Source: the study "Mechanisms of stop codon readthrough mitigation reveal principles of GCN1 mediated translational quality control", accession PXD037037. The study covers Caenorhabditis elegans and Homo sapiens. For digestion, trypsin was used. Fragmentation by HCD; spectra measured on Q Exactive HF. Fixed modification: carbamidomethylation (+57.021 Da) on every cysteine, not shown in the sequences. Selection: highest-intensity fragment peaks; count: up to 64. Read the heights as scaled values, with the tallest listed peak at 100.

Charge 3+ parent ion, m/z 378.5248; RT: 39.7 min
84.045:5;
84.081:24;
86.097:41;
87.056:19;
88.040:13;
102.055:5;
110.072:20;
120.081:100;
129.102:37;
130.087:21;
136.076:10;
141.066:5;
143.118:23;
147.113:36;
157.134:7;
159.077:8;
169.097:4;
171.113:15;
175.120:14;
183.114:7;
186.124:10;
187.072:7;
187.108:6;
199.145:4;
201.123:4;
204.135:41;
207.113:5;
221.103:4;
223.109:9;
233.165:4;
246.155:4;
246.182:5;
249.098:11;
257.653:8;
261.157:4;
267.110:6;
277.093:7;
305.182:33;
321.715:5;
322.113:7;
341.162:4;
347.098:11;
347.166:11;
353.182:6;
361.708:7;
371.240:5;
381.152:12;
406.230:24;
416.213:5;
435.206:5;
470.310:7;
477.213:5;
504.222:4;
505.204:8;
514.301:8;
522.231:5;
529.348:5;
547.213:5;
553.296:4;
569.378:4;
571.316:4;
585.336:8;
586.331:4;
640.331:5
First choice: NEHISFTTGK
Confidence: 99%
Modifications: none
Monoisotopic mass: 1132.5513 Da
Error: +1.1 ppm
Backbone bonds with an ion: 7 of 9
Protein match: Protein mago nashi homolog (mag-1, P49029)
Residues: 100-109
Species: Caenorhabditis elegans
Measured neutral mass: 1132.553 Da
Order taken from the database: N1-H3
What each peak is:
84.045:5 (E-H2O immonium);
84.081:24 (K-NH3 immonium);
86.097:41 (L/I immonium);
87.056:19 (a1);
88.040:13 (n/a);
102.055:5 (E immonium);
110.072:20 (H immonium);
120.081:100 (F immonium);
129.102:37 (y1-H2O);
130.087:21 (y1-NH3);
136.076:10 (n/a);
141.066:5 (internal TG-H2O);
143.118:23 (n/a);
147.113:36 (y1);
157.134:7 (n/a);
159.077:8 (internal TG);
169.097:4 (n/a);
171.113:15 (n/a);
175.120:14 (n/a);
183.114:7 (internal IS-H2O);
186.124:10 (y2-H2O);
187.072:7 (n/a);
187.108:6 (y2-NH3);
199.145:4 (n/a);
201.123:4 (internal IS);
204.135:41 (y2);
207.113:5 (n/a);
221.103:4 (n/a);
223.109:9 (n/a);
233.165:4 (n/a);
246.155:4 (n/a);
246.182:5 (n/a);
249.098:11 (internal EH-H2O);
257.653:8 (n/a);
261.157:4 (n/a);
267.110:6 (internal EH);
277.093:7 (n/a);
305.182:33 (y3);
321.715:5 (n/a);
322.113:7 (n/a);
341.162:4 (n/a);
347.098:11 (n/a);
347.166:11 (n/a);
353.182:6 (n/a);
361.708:7 (n/a);
371.240:5 (n/a);
381.152:12 (b3);
406.230:24 (y4);
416.213:5 (n/a);
435.206:5 (n/a);
470.310:7 (n/a);
477.213:5 (b4-NH3);
504.222:4 (n/a);
505.204:8 (n/a);
514.301:8 (n/a);
522.231:5 (n/a);
529.348:5 (n/a);
547.213:5 (n/a);
553.296:4 (y5);
569.378:4 (n/a);
571.316:4 (n/a);
585.336:8 (n/a);
586.331:4 (n/a);
640.331:5 (y6)